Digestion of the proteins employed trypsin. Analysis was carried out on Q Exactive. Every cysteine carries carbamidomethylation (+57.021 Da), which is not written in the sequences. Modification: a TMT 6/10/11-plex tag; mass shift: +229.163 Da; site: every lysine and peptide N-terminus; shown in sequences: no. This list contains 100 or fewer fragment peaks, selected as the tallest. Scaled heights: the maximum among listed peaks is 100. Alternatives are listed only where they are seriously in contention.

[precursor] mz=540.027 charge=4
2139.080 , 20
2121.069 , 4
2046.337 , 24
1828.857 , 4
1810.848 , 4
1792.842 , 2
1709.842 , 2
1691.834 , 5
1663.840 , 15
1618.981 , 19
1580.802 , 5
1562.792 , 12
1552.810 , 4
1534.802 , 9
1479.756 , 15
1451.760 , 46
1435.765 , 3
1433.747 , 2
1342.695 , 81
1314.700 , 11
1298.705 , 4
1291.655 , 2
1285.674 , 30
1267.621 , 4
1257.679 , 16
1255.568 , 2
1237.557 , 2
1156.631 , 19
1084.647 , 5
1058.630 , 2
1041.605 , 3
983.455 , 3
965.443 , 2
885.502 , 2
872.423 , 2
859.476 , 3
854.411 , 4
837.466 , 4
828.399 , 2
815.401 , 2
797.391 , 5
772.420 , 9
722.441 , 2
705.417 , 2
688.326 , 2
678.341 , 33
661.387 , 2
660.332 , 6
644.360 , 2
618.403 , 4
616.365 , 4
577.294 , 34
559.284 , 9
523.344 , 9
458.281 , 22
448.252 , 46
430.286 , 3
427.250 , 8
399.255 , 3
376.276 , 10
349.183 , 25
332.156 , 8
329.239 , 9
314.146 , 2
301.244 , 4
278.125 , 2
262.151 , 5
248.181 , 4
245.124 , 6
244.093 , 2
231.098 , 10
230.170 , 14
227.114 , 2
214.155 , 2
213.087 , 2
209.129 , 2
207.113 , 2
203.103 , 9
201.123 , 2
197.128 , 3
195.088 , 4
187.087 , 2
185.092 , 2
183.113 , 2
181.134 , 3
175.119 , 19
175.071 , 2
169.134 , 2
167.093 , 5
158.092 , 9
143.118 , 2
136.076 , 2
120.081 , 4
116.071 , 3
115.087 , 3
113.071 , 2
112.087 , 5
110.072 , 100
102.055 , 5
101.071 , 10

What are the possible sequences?
VEWQLRDEGHTEVSSR 99%

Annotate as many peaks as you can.
immonium Q 101.071 | immonium E 102.055 | immonium H 110.072 | immonium R-NH3 112.087 | y1-NH3 158.092 | int GH-CO 167.093 | int SS 175.071 | y1 175.119 | int GH 195.088 | int TE-CO 203.103 | int TE-H2O 213.087 | tag ion 230.170 | int TE 231.098 | y2-NH3 245.124 | y2 262.151 | a1 301.244 | b1 329.239 | y3-NH3 332.156 | y3 349.183 | a2 430.286 | y4 448.252 | b2 458.281 | y5-H2O 559.284 | y5 577.294 | a3 616.365 | b3 644.360 | y6-H2O 660.332 | y6 678.341 | b4 772.420 | y7-H2O 797.391 | y7 815.401 | y8-H2O 854.411 | y8 872.423 | b5 885.502 | y9-H2O 983.455 | b6 1041.605 | b7 1156.631 | y11-NH3 1255.568 | a8 1257.679 | b8 1285.674 | a9 1314.700 | b9 1342.695 | a10 1451.760 | b10 1479.756 | a11 1552.810 | b11-H2O 1562.792 | b11 1580.802 | b12-H2O 1691.834 | b12 1709.842 | y15-H2O 1810.848 | y15 1828.857

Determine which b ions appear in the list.
b1, b2, b3, b4, b5, b6, b7, b8, b9, b10, b11 and b12.

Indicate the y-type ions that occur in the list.
y1, y2, y3, y4, y5, y6, y7, y8 and y15.

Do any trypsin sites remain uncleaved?
After R6; 1 in total.

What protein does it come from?
Transcriptional repressor NrdR (nrdR, P67315), residues 91 to 106.